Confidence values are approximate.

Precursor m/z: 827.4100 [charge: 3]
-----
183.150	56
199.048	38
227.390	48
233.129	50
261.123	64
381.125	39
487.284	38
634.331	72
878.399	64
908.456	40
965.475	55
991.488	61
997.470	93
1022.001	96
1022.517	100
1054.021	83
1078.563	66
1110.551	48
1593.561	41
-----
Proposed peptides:
1. YPIIDIM[+15.9949]RDQIDIEDMGGTLR	0.90
Elemental formula: C106H174N28O36S2; Error: -0.2 ppm; Matched intensity: 54%; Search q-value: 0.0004; From protein: CTP synthase (pyrG, Q97S93); Taxon: Streptococcus pneumoniae; Measured neutral mass: 2479.208 Da; Residues whose order the peaks leave open: Y1-P2, D5-D12, E14-D15, M16-R21
Assignments: a2+ at 233.129 | b2+ at 261.123 | b4+ at 487.284 | y6+ at 634.331 | y8+ at 878.399 | y17-CH4SO++ at 965.475 | y9+ at 991.488 | y17++ at 997.470 | y18++ at 1054.021 | y19++ at 1110.551

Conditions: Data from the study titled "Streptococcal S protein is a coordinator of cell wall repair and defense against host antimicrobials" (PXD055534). Sample: Streptococcus pneumoniae D39. Conditions of this sample: strain: D39; material: cell lysate; medium: C+Y medium; time: exponential phase (OD600 0.2); extract: GFP-Trap pull-down. Enzyme used for proteolysis: trypsin. Which instrument? Orbitrap Exploris 480.